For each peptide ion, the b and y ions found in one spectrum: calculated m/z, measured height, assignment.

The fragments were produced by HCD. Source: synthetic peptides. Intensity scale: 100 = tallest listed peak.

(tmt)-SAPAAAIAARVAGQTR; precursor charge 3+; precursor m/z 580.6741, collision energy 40
175.119 90 <y1>; 276.167 5 <y2>; 317.202 27 <b1>; 388.239 38 <b2>; 394.230 3 <y7(2+)>; 429.749 3 <y8(2+)>; 461.247 11 <y4>; 465.267 4 <y9(2+)>;
485.292 2 <b3>; 521.809 3 <y10(2+)>; 532.284 27 <y5>; 555.335 17 <b10(2+)>; 556.329 50 <b4>; 557.328 15 <y11(2+)>; 592.847 5 <y12(2+)>; 604.869 3 <b11(2+)>;
627.366 73 <b5>; 628.365 22 <y13(2+)>; 631.352 34 <y6>; 640.388 8 <b12(2+)>; 668.899 11 <b13(2+)>; 676.891 41 <y14(2+)>; 698.403 100 <b6>; 712.410 22 <y15(2+)>;
732.928 19 <b14(2+)>; 783.452 24 <b15(2+)>; 811.488 13 <b7>; 882.525 9 <b8>; 929.528 4 <y9>; 953.562 4 <b9>

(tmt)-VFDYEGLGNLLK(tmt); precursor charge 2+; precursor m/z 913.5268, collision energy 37
329.239 56 <b1>; 376.276 67 <y1>; 476.307 19 <b2>; 489.360 32 <y2>; 591.334 100 <b3>; 602.444 16 <y3>; 716.487 10 <y4>; 754.397 17 <b4>;
773.508 32 <y5>; 883.440 29 <b5>; 886.592 8 <y6>; 940.461 26 <b6>; 943.614 31 <y7>; 1053.545 15 <b7>; 1072.656 12 <y8>; 1110.567 10 <b8>;
1224.610 20 <b9>; 1235.720 27 <y9>; 1337.694 12 <b10>; 1350.747 9 <y10>; 1450.778 7 <b11>; 1497.815 16 <y11>

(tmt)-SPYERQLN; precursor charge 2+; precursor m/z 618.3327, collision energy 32
133.061 16 <y1>; 246.145 8 <y2>; 317.202 93 <b1>; 431.735 52 <b5(2+)>; 460.235 6 <y7(2+)>; 495.764 37 <b6(2+)>; 530.305 20 <y4>; 552.306 100 <b7(2+)>;
577.318 27 <b3>; 659.347 4 <y5>; 706.361 40 <b4>; 919.463 81 <y7>

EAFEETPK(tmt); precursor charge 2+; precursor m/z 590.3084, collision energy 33
201.087 16 <b2>; 348.155 6 <b3>; 376.276 35 <y1>; 473.328 100 <y2>; 477.198 4 <b4>; 574.376 29 <y3>; 606.241 2 <b5>; 703.419 23 <y4>;
707.288 1 <b6>; 832.461 13 <y5>; 979.530 2 <y6>

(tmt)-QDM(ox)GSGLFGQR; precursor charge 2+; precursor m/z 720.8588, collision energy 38
175.119 78 <y1>; 303.178 6 <y2>; 358.229 53 <b1>; 360.199 16 <y3>; 473.256 100 <b2>; 507.267 12 <y4>; 620.352 4 <y5>; 677.373 22 <y6>;
764.405 11 <y7>; 821.426 39 <y8>; 934.450 11 <b7>; 968.462 3 <y9>; 1081.519 4 <b8>

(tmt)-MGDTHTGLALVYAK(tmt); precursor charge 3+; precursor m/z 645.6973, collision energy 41
361.211 5 <b1>; 376.276 62 <y1>; 386.186 44 <b5(2+)>; 418.232 3 <b2>; 436.710 39 <b6(2+)>; 447.313 56 <y2>; 465.221 100 <b7(2+)>; 521.763 40 <b8(2+)>;
533.259 95 <b3>; 557.282 30 <b9(2+)>; 610.376 81 <y3>; 634.307 59 <b4>; 709.445 36 <y4>; 771.366 12 <b5>; 822.529 15 <y5>; 893.566 8 <y6>;
929.435 4 <b7>; 1042.519 2 <b8>; 1113.556 2 <b9>; 1164.719 2 <y9>

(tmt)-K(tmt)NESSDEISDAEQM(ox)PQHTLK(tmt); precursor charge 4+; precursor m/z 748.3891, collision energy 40
351.239 5 <b2(2+)>; 364.237 8 <y4(2+)>; 376.276 54 <y1>; 415.760 18 <b3(2+)>; 459.276 13 <b4(2+)>; 476.793 6 <y6(2+)>; 489.360 39 <y2>; 502.792 5 <b5(2+)>;
560.306 78 <b6(2+)>; 587.428 5 <b1>; 590.407 64 <y3>; 624.827 90 <b7(2+)>; 681.369 35 <b8(2+)>; 724.885 15 <b9(2+)>; 727.466 40 <y4>; 782.399 100 <b10(2+)>;
817.917 29 <b11(2+)>; 830.514 4 <b3>; 855.525 4 <y5>; 882.439 25 <b12(2+)>; 917.546 5 <b4>; 946.468 11 <b13(2+)>; 952.578 21 <y6>; 1119.605 11 <b6>;
1248.647 12 <b7>; 1563.790 4 <b10>

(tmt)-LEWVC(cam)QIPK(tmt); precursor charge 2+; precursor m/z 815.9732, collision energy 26
343.254 14 <b1>; 376.276 4 <y1>; 472.297 23 <b2>; 473.328 100 <y2>; 586.413 11 <y3>; 658.376 14 <b3>; 714.471 6 <y4>; 757.445 24 <b4>;
874.502 22 <y5>; 917.475 7 <b5>; 973.570 10 <y6>; 1045.534 18 <b6>; 1158.618 46 <b7>; 1159.650 28 <y7>; 1288.692 8 <y8>

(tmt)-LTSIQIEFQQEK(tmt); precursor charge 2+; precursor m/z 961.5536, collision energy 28
343.254 94 <b1>; 376.276 100 <y1>; 444.302 60 <b2>; 505.318 44 <y2>; 531.334 63 <b3>; 633.377 51 <y3>; 644.418 87 <b4>; 761.435 42 <y4>;
772.477 100 <b5>; 885.561 74 <b6>; 908.504 78 <y5>; 1014.603 62 <b7>; 1037.547 78 <y6>; 1150.631 61 <y7>; 1161.672 22 <b8>; 1278.689 63 <y8>;
1289.730 19 <b9>; 1391.773 13 <y9>; 1417.789 8 <b10>; 1478.805 18 <y10>; 1546.831 23 <b11>; 1579.853 29 <y11>

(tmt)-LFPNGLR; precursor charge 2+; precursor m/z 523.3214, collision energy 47
175.119 89 <y1>; 288.203 4 <y2>; 343.254 94 <b1>; 345.224 9 <y3>; 352.198 1 <y6(2+)>; 459.267 2 <y4>; 490.323 100 <b2>; 556.320 29 <y5>;
701.418 14 <b4>; 703.389 19 <y6>; 758.440 16 <b5>